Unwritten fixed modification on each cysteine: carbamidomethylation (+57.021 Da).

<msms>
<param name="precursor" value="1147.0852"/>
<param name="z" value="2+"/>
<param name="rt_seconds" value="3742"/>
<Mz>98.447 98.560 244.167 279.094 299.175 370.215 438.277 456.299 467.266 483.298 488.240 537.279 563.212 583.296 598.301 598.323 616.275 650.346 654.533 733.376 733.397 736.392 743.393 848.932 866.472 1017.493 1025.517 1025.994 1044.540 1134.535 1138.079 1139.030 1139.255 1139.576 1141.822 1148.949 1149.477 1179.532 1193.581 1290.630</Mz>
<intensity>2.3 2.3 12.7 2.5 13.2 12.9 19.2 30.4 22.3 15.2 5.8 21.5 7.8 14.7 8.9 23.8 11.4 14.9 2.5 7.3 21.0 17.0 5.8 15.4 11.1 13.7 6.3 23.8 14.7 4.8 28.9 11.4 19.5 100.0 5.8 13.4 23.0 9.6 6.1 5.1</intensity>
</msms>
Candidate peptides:
1. QGIAIDYPSLTMHGIVTHDPK	0.90
Precursor mass error: -0.6 ppm
Explained intensity: 24%
Cleavages seen: 8 of 20
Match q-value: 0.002
Order taken from the database: Q1-I3, Y7-M12, G14-V16, T17-D19, P20-K21
Explained peaks: y2 (244.167), y8 (866.472), b3 (299.175), b4 (370.215), b5 (483.298), b6 (598.323), b12 (1290.630), b16(2+) (848.932), b19(2+) (1025.517), precursor-H2O(2+) (1138.079)

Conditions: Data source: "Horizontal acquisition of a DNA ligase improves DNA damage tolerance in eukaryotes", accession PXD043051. The sample was obtained from Adineta vaga. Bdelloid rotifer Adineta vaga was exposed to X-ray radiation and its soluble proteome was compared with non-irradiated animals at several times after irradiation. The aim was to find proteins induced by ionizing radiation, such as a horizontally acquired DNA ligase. Experimental condition: material: whole animal soluble protein extract. Cleaved with trypsin. MS used: timsTOF Pro.